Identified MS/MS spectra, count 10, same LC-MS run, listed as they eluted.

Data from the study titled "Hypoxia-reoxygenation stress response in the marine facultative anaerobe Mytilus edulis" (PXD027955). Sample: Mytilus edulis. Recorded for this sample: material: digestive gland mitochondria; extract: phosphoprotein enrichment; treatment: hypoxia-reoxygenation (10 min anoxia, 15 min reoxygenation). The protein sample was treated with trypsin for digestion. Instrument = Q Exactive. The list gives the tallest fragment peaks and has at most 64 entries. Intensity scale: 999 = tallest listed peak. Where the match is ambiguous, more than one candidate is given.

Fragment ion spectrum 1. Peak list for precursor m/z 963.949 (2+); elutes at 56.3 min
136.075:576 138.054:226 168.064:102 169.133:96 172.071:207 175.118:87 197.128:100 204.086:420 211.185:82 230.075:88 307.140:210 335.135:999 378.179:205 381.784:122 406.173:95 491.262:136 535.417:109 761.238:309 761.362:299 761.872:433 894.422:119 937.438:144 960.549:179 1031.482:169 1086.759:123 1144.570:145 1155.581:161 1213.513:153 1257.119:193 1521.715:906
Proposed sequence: NGYAPVLDC[Carbamidomethyl]HTAHIAC[Carbamidomethyl]K
Confidence: 0.90
Other candidates: nothing close
Bonds covered: 6 of 16
Peak assignments:
immonium Y: 136.075
int PV-28: 169.133
b2: 172.071
int PV: 197.128
y2: 307.140
b3: 335.135
y3: 378.179
b4: 406.173
y4: 491.262
y13^2+: 761.362
y13: 1521.715

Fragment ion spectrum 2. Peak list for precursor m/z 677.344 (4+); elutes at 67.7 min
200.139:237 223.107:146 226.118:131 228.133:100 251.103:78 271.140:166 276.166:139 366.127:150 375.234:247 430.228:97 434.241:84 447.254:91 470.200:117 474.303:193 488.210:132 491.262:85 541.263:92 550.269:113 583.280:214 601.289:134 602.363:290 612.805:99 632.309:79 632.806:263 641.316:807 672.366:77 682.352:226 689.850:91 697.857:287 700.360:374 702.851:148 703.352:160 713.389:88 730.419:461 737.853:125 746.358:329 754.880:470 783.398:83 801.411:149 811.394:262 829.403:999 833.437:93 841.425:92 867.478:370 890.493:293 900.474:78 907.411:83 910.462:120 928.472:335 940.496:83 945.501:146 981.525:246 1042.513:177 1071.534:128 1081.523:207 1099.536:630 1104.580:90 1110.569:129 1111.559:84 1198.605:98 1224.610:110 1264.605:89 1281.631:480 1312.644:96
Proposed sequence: ESDRIVEVNGVNIGNENHQQVVTR
Confidence: 0.99
Other candidates: nothing close
Bonds covered: 19 of 23
Peak assignments:
int NI-28: 200.139
int NI: 228.133
int VNG: 271.140
y2: 276.166
y3: 375.234
y7^2+: 434.241
b4-18: 470.200
y4: 474.303
b4: 488.210
y8^2+: 491.262
b10-18^2+: 541.263
b10^2+: 550.269
b5-18: 583.280
b5: 601.289
y5: 602.363
y10^2+: 612.805
y11-18^2+: 632.309
y11-17^2+: 632.806
y11^2+: 641.316
a6: 672.366
b6-18: 682.352
y12^2+: 697.857
b6: 700.360
y6-17: 713.389
y6: 730.419
y13-17^2+: 746.358
y13^2+: 754.880
a7: 801.411
b7-18: 811.394
b7: 829.403
y7: 867.478
a8: 900.474
b8-18: 910.462
b8: 928.472
y8: 981.525
b9: 1042.513
a10: 1071.534
b10-18: 1081.523
b10: 1099.536
y9: 1110.569
b11: 1198.605
y10: 1224.610
y11-17: 1264.605
y11: 1281.631
b12: 1312.644

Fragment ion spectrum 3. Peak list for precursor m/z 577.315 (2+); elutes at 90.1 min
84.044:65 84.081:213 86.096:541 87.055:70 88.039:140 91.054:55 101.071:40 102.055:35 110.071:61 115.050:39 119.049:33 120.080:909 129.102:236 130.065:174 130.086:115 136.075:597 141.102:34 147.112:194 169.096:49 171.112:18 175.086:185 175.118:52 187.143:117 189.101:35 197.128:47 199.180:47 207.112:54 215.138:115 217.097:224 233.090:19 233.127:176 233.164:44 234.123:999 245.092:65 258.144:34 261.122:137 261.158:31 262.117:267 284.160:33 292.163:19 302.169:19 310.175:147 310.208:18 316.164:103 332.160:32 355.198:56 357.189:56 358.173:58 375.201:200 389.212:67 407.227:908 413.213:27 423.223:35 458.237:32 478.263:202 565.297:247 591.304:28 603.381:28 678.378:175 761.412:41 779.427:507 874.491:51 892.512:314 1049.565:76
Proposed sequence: NFLTLSAPYK
Confidence: 0.99
Other candidates: nothing close
Bonds covered: 8 of 9; Protein: Microtubule-associated protein futsch,Electromotor neuron-associated protein 2 (MEDL_48354, A0A8S3TQ29); Protein's organism: Mytilus edulis
Peak assignments:
immonium K-17: 84.081
immonium L/I: 86.096
a1: 87.055
immonium F: 120.080
y1-18: 129.102
y1-17: 130.086
immonium Y: 136.075
int AP-28: 141.102
y1: 147.112
int AP: 169.096
int LT-28: 187.143
int LT-18: 197.128
int LT: 215.138
int PY-28: 233.127
int FL-28: 233.164
a2: 234.123
b2-17: 245.092
int PY: 261.122
int FL: 261.158
b2: 262.117
int TLS-18: 284.160
y2-18: 292.163
int TLS: 302.169
y2: 310.175
int APY: 332.160
b3-18: 357.189
b3-17: 358.173
b3: 375.201
y3: 407.227
b4-18: 458.237
y4: 478.263
y5: 565.297
y6: 678.378
y7-18: 761.412
y7: 779.427
y8-18: 874.491
y8: 892.512

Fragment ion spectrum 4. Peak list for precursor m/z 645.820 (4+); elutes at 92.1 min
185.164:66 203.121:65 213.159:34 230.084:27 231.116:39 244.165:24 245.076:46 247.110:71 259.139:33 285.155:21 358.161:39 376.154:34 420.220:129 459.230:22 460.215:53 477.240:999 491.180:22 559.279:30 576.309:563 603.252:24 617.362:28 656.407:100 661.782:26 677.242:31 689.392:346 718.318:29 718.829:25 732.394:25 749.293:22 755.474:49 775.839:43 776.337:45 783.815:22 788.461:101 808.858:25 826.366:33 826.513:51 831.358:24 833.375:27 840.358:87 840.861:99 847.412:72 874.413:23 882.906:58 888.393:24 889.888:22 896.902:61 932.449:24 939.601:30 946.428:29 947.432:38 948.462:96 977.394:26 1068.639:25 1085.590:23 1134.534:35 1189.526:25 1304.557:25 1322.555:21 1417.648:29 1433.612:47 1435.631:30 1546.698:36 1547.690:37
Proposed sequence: VM[Oxidation]EDADMKKEEIDEIVLVGGSTR
Confidence: 0.99
Other candidates: nothing close
Bonds covered: 13 of 22
Peak assignments:
int IV-28: 185.164
int IV: 213.159
int ED: 245.076
b2: 247.110
y2-17: 259.139
int EID: 358.161
b3: 376.154
y4: 420.220
y5-18: 459.230
y5-17: 460.215
y5: 477.240
b4: 491.180
y6-17: 559.279
y6: 576.309
b11^2+: 661.782
b6: 677.242
y7: 689.392
b12^2+: 718.318
b13^2+: 775.839
b13^2+ iso1: 776.337
y8: 788.461
b14-18^2+: 831.358
b14^2+: 840.358
b14^2+ iso1: 840.861
b15-17^2+: 888.393
b15^2+: 896.902
b16^2+: 946.428
b11-18: 1304.557
b11: 1322.555
b12: 1435.631

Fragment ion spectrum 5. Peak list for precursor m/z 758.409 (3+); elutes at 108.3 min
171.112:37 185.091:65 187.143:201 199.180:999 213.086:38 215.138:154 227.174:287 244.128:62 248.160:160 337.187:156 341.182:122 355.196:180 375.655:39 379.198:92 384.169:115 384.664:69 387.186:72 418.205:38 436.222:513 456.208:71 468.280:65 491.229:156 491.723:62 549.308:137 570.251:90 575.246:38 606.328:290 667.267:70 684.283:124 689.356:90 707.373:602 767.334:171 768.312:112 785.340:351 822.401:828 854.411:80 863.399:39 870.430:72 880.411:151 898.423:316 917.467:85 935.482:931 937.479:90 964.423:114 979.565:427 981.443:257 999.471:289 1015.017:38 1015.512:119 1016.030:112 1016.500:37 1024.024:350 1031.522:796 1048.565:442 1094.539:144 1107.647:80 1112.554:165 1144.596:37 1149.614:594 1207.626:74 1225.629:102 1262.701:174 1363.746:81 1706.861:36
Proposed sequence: IIPDKDNNTLTIIDTGIGMTK
Confidence: 0.99
Other candidates: nothing close
Bonds covered: 14 of 20; Protein: HSP90A (MEDL_57432, A0A8S3UNI6); Protein's organism: Mytilus edulis
Peak assignments:
int GI: 171.112
int PD-28: 185.091
int TL-28: 187.143
a2: 199.180
int PD: 213.086
int TL: 215.138
b2: 227.174
int DK: 244.128
y2: 248.160
int PDK: 341.182
y3: 379.198
int IDTG: 387.186
y4-18: 418.205
y4: 436.222
int PDKD: 456.208
y5: 549.308
int PDKDN: 570.251
y6: 606.328
y7-18: 689.356
y7: 707.373
y8: 822.401
y9-18: 917.467
y9: 935.482
y19-18^2+: 1015.017
y19-17^2+: 1015.512
y19^2+: 1024.024
y10: 1048.565
y11: 1149.614
b11-18: 1207.626
b11: 1225.629
y12: 1262.701
y13: 1363.746
y16: 1706.861

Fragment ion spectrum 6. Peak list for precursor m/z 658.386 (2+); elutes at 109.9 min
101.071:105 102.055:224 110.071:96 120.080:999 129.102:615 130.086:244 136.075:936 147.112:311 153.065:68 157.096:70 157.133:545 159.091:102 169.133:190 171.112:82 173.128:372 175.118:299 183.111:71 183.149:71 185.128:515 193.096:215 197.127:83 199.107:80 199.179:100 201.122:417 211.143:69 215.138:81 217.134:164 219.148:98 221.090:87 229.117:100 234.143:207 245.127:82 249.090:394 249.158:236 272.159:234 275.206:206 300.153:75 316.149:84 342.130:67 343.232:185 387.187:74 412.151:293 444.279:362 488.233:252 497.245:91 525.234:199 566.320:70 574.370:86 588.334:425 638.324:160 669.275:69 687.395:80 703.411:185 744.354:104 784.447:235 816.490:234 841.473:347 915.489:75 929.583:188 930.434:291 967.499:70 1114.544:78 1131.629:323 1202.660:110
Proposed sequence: LASDLLEWIKK
Confidence: 0.99
Other candidates: nothing close
Bonds covered: 9 of 10; Protein: F-actin cross-linking protein (MEDL_7186, A0A8S3Q5J1); Protein's organism: Mytilus edulis
Peak assignments:
immonium E: 102.055
y1-18: 129.102
y1-17: 130.086
y1: 147.112
a2: 157.133
immonium W: 159.091
b2: 185.128
b3: 272.159
y2: 275.206
int SDL: 316.149
b4: 387.187
y9^2+: 566.320
y4: 574.370
y5: 703.411
y6: 816.490
y7: 929.583
y9: 1131.629
y10: 1202.660

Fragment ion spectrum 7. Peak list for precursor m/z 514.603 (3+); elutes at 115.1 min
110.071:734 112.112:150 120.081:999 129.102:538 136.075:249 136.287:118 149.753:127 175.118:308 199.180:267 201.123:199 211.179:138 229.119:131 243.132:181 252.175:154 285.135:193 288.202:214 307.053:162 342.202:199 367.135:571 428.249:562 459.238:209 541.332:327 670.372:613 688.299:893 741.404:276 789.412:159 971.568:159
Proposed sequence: KADLIEAINDHFGV
Confidence: 0.90
Other candidates: nothing close
Bonds covered: 6 of 13
Peak assignments:
immonium H: 110.071
immonium F: 120.081
int DL-28: 201.123
int DL: 229.119
int IE: 243.132
int HF: 285.135
int DLI: 342.202
int NDH: 367.135
b4: 428.249
y4: 459.238
b5: 541.332
b6: 670.372
y6: 688.299
b7: 741.404

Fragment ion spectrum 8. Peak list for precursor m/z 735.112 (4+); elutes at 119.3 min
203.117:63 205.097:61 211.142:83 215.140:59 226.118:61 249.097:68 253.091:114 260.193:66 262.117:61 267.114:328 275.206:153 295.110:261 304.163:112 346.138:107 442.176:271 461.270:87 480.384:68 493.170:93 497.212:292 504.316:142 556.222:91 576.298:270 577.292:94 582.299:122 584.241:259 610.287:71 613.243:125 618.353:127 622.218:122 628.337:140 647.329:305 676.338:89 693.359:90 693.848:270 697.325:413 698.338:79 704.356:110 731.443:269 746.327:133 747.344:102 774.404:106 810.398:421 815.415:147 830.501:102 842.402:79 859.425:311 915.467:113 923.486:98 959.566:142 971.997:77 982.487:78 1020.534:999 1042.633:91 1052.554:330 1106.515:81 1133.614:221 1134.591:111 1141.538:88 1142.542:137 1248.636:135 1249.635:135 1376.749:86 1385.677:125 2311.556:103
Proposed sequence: M[Oxidation]FFNGPNGNIISPFHDIPLYADADKK
Confidence: 0.99
Other candidates: nothing close
Bonds covered: 16 of 25; Protein: Inorganic pyrophosphatase (MEDL_43869, A0A8S3TC42); Protein's organism: Mytilus edulis
Peak assignments:
int IP: 211.142
int HD: 253.091
int FN: 262.117
a2: 267.114
y2: 275.206
b2: 295.110
b3: 442.176
y4: 461.270
int PFHD: 497.212
b4: 556.222
y5: 576.298
b5: 613.243
y6: 647.329
y12^2+: 693.359
y7: 810.398
y14^2+: 815.415
y16^2+: 915.467
y8: 923.486
y9: 1020.534
y10: 1133.614
y11: 1248.636
y11 iso1: 1249.635

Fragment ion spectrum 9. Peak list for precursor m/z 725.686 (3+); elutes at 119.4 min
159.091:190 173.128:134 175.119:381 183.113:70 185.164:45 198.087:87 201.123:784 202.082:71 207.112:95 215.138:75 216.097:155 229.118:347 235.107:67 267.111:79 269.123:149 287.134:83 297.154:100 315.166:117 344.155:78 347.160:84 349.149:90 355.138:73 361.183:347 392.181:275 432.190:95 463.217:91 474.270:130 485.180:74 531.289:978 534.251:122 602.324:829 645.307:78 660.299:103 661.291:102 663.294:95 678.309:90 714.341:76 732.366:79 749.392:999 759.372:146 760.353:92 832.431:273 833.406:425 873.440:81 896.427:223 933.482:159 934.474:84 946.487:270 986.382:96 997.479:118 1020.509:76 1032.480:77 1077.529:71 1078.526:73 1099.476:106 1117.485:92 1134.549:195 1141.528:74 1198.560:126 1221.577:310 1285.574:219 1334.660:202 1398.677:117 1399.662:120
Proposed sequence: DLYANTVLSGGSTM[Oxidation]FAGIADR
Confidence: 0.99
Other candidates: nothing close
Bonds covered: 16 of 20; Protein: Actin (MEDL_48047, A0A8S3TVQ9); Protein's organism: Mytilus edulis
Peak assignments:
y1: 175.119
int NT-18: 198.087
a2: 201.123
int SGG: 202.082
int YA-28: 207.112
int NT: 216.097
b2: 229.118
int YA: 235.107
int ANT-18: 269.123
int ANT: 287.134
int NTV-18: 297.154
int NTV: 315.166
y3-17: 344.155
int YAN: 349.149
y3: 361.183
b3: 392.181
b4: 463.217
y4: 474.270
y5: 531.289
y6: 602.324
b6-18: 660.299
b6: 678.309
y7-17: 732.366
y7: 749.392
b7-18: 759.372
b7-17: 760.353
y8-64: 832.431
b8-17: 873.440
y8: 896.427
y9-64: 933.482
y9: 997.479
y10-64: 1020.509
y11-64: 1077.529
y11-64 iso1: 1078.526
y12-64: 1134.549
y11: 1141.528
y12: 1198.560
y13-64: 1221.577
y13: 1285.574
y14-64: 1334.660
y14: 1398.677

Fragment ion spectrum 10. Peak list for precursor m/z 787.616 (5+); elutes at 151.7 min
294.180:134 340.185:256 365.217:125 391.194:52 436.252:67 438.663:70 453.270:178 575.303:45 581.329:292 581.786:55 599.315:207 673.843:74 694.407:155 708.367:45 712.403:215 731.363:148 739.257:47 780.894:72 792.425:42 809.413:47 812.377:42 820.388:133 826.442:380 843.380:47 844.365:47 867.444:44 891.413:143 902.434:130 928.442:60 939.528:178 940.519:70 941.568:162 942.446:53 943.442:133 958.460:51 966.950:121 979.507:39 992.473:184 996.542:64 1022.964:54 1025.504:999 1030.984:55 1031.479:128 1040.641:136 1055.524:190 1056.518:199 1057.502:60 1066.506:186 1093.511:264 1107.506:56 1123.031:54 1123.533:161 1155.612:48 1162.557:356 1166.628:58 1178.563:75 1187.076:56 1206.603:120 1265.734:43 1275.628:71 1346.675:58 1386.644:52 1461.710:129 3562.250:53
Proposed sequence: GLPPVAAYLNIPEIIQIAQENEVDAIHPGYGFLSER
Confidence: 0.90
Other candidates: nothing close
Bonds covered: 17 of 35; Protein: pyruvate carboxylase (MEDL_25754, A0A8S3RTJ0); Protein's organism: Mytilus edulis
Peak assignments:
int PPV: 294.180
int IPE: 340.185
b4: 365.217
y3: 391.194
int PPVAA: 436.252
int IPEI: 453.270
int PEIIQ: 581.329
y10^2+: 581.786
int PPVAAY: 599.315
y12^2+: 673.843
int PEIIQI: 694.407
y6: 708.367
y13^2+: 731.363
y14^2+: 780.894
y16^2+: 902.434
y8: 928.442
y17^2+: 966.950
b10-17: 979.507
b10: 996.542
y9: 1025.504
y18^2+: 1030.984
y18^2+ iso1: 1031.479
y19-18^2+: 1057.502
y19^2+: 1066.506
y20^2+: 1123.031
y10: 1162.557
y21-17^2+: 1178.563
y21^2+: 1187.076
y11: 1275.628
y12: 1346.675
y13: 1461.710